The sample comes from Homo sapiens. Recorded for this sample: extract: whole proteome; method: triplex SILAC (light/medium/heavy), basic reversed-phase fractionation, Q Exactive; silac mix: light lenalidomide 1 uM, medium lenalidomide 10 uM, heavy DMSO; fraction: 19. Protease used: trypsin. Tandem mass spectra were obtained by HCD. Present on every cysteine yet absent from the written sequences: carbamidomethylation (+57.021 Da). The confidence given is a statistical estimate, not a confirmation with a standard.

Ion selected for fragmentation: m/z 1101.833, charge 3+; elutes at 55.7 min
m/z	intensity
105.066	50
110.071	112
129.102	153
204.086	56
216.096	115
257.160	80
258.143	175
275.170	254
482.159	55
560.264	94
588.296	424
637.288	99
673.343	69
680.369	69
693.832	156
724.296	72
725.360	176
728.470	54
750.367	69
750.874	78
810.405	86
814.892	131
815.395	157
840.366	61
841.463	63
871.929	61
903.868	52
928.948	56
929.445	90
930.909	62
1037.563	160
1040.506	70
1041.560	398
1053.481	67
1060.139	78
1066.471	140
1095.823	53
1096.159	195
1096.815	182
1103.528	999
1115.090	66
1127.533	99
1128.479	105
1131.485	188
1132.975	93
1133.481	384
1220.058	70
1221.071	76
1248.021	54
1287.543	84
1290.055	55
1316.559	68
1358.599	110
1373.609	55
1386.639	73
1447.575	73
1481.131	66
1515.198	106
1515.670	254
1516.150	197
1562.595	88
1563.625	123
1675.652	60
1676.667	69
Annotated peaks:
mz,ion
275.170,y2
588.296,y5
725.360,y6
840.366,y7
1040.506,y9
1127.533,y10
1287.543,y11
1447.575,y12
724.296,y12(2+)
1562.595,y13
216.096,b2
560.264,b5
673.343,b6
810.405,b7
1053.481,b9
637.288,b11(2+)
1386.639,b12
693.832,b12(2+)
750.367,b13(2+)
814.892,b14(2+)
928.948,b16(2+)
1290.055,b22(2+)
1358.599,b23(2+)
129.102,y1-H2O
257.160,y2-H2O
258.143,y2-NH3
1095.823,precursor-H2O(3+)
1096.159,precursor-NH3(3+)
110.071,immonium H
750.874,b13(2+) 13C
815.395,b14(2+) 13C
929.445,b16(2+) 13C
Top hit: SQKTDLHNEGYILELDCCSSLDHPTDQK [confident]
Modified residues: only the fixed ones | Bond coverage: 18 of 27 | Taxon: Homo sapiens